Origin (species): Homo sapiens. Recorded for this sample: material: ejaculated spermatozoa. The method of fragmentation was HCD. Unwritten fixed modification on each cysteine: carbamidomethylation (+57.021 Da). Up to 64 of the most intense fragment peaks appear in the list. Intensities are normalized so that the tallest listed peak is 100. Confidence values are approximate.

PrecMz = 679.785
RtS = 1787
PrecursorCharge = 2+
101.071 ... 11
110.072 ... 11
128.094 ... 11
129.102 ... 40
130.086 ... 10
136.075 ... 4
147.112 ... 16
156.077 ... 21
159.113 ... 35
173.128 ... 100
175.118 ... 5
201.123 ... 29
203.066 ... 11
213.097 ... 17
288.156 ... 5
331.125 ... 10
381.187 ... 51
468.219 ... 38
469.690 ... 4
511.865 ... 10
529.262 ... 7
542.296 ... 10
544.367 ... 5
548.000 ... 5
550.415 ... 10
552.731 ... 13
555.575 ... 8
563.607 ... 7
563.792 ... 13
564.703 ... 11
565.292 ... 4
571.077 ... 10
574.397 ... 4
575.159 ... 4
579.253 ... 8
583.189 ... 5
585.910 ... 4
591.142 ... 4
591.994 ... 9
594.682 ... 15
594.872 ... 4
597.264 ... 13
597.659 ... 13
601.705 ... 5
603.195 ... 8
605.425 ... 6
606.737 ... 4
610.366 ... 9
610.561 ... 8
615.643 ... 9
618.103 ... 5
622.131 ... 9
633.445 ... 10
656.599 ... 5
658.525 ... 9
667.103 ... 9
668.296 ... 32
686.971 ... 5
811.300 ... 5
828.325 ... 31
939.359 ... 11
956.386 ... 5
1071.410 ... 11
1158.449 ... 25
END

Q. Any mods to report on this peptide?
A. No, nothing to report.

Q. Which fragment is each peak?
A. y1 +H at 156.077, y2 +G at 213.097, y4 +PA at 381.187, y5 +S at 468.219, y6 +E at 597.264, y7 +A at 668.296, y8 +C at 828.325, y9 +Q at 956.386, y10 +D at 1071.410, y11 +S at 1158.449, b2 +SI at 201.123, b3 +S at 288.156, y6-H2O at 579.253, y9-NH3 at 939.359, y9-H2O++ at 469.690, a2 at 173.128, internal-SD at 203.066, internal-SDQ at 331.125, imm(Q) at 101.071, imm(H) at 110.072

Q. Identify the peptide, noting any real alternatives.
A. SISDQCAESPAGH (confidence 0.99)

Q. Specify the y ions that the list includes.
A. y1, y2, y4, y5, y6, y7, y8, y9, y10 and y11.